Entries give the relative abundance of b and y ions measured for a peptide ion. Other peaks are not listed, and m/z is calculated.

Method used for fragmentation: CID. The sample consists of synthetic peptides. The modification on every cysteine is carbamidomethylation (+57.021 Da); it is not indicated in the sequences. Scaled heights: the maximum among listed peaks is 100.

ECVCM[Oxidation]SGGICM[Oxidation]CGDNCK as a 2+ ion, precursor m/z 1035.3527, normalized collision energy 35
> (1763.56, 6%) <b15>
> (1681.56, 19%) <y14>
> (1649.52, 10%) <b14>
> (1534.49, 6%) <b13>
> (1521.53, 19%) <y13>
> (1477.47, 1%) <b12>
> (1374.49, 48%) <y12>
> (1317.44, 7%) <b11>
> (1287.46, 49%) <y11>
> (1230.44, 36%) <y10>
> (1173.42, 6%) <y9>
> (1170.40, 4%) <b10>
> (1060.33, 100%) <y8>
> (1010.37, 27%) <b9>
> (970.83, 6%) <y16^2+>
> (900.30, 36%) <y7>
> (890.82, 36%) <y15^2+>
> (841.28, 40%) <y14^2+>
> (840.27, 6%) <b7>
> (783.25, 12%) <b6>
> (753.27, 39%) <y6>
> (696.21, 6%) <b5>
> (644.23, 3%) <y11^2+>
> (615.72, 1%) <y10^2+>
> (593.23, 21%) <y5>
> (587.21, 12%) <y9^2+>
> (549.18, 6%) <b4>
> (536.21, 3%) <y4>
> (421.19, 10%) <y3>

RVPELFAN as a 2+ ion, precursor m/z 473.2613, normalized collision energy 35
> (813.46, 100%) <b7>
> (789.41, 1%) <y7>
> (742.42, 60%) <b6>
> (690.35, 16%) <y6>
> (595.36, 35%) <b5>
> (593.29, 1%) <y5>
> (482.27, 10%) <b4>
> (464.25, 81%) <y4>
> (407.23, 53%) <b7^2+>
> (371.72, 23%) <b6^2+>
> (353.23, 2%) <b3>
> (351.17, 25%) <y3>
> (298.18, 1%) <b5^2+>
> (256.18, 15%) <b2>
> (204.10, 26%) <y2>

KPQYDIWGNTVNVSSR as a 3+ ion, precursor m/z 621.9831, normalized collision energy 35
> (1102.53, 13%) <b9>
> (988.49, 13%) <b8>
> (933.47, 13%) <y9>
> (931.47, 20%) <b7>
> (876.45, 13%) <y8>
> (819.90, 13%) <y14^2+>
> (801.90, 20%) <b14^2+>
> (762.41, 13%) <y7>
> (758.38, 27%) <b13^2+>
> (745.39, 47%) <b6>
> (708.85, 13%) <b12^2+>
> (674.34, 7%) <y12^2+>
> (661.36, 53%) <y6>
> (651.83, 33%) <b11^2+>
> (632.30, 13%) <b5>
> (602.29, 60%) <b10^2+>
> (562.29, 100%) <y5>
> (560.28, 20%) <y10^2+>
> (551.77, 27%) <b9^2+>
> (517.28, 13%) <b4>
> (494.75, 13%) <b8^2+>
> (467.24, 13%) <y9^2+>
> (466.24, 27%) <b7^2+>
> (448.25, 20%) <y4>
> (349.18, 33%) <y3>
> (262.15, 20%) <y2>

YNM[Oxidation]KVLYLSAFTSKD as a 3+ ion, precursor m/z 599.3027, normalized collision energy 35
> (1041.54, 4%) <b8>
> (1031.50, 3%) <y9>
> (928.46, 6%) <b7>
> (868.44, 6%) <y8>
> (831.93, 100%) <b14^2+>
> (816.92, 5%) <y14^2+>
> (767.88, 12%) <b13^2+>
> (765.40, 9%) <b6>
> (759.90, 9%) <y13^2+>
> (755.36, 26%) <y7>
> (724.37, 14%) <b12^2+>
> (686.38, 4%) <y12^2+>
> (673.84, 7%) <b11^2+>
> (668.33, 15%) <y6>
> (652.31, 3%) <b5>
> (622.33, 3%) <y11^2+>
> (572.80, 5%) <y10^2+>
> (564.79, 10%) <b9^2+>
> (553.24, 3%) <b4>
> (521.28, 28%) <b8^2+>
> (516.26, 6%) <y9^2+>
> (464.73, 8%) <b7^2+>
> (450.22, 14%) <y4>
> (434.72, 3%) <y8^2+>
> (425.15, 3%) <b3>
> (383.20, 3%) <b6^2+>
> (378.18, 2%) <y7^2+>
> (349.17, 5%) <y3>
> (299.15, 2%) <y5^2+>
> (278.11, 1%) <b2>
> (277.13, 2%) <b4^2+>
> (262.14, 2%) <y2>

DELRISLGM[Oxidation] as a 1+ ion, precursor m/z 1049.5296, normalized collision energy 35
> (934.50, 58%) <y8>
> (884.48, 16%) <b8>
> (827.46, 5%) <b7>
> (805.46, 100%) <y7>
> (714.38, 4%) <b6>
> (627.35, 4%) <b5>
> (536.27, 1%) <y5>
> (514.26, 10%) <b4>

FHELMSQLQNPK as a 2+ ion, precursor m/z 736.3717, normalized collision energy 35
> (1228.58, 34%) <b10>
> (1187.61, 100%) <y10>
> (1114.54, 43%) <b9>
> (1058.57, 65%) <y9>
> (986.48, 21%) <b8>
> (945.48, 61%) <y8>
> (873.39, 14%) <b7>
> (814.44, 75%) <y7>
> (745.33, 4%) <b6>
> (727.41, 66%) <y6>
> (662.84, 39%) <y11^2+>
> (658.30, 44%) <b5>
> (614.79, 2%) <b10^2+>
> (599.35, 20%) <y5>
> (527.26, 26%) <b4>
> (486.27, 14%) <y4>
> (414.18, 46%) <b3>
> (407.72, 5%) <y7^2+>
> (358.21, 20%) <y3>
> (285.13, 54%) <b2>
> (244.17, 10%) <y2>

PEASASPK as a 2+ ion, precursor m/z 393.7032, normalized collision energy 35
> (689.35, 29%) <y7>
> (640.29, 2%) <b7>
> (560.30, 100%) <y6>
> (543.24, 6%) <b6>
> (489.27, 17%) <y5>
> (456.21, 2%) <b5>
> (402.23, 2%) <y4>
> (385.17, 90%) <b4>
> (331.20, 4%) <y3>
> (298.14, 11%) <b3>
> (244.17, 11%) <y2>
> (227.10, 39%) <b2>
> (147.11, 2%) <y1>

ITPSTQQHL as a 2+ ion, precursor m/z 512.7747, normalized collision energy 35
> (810.41, 20%) <y7>
> (456.23, 3%) <y8^2+>
> (405.71, 100%) <y7^2+>
> (397.22, 3%) <y3>
> (215.14, 6%) <b2>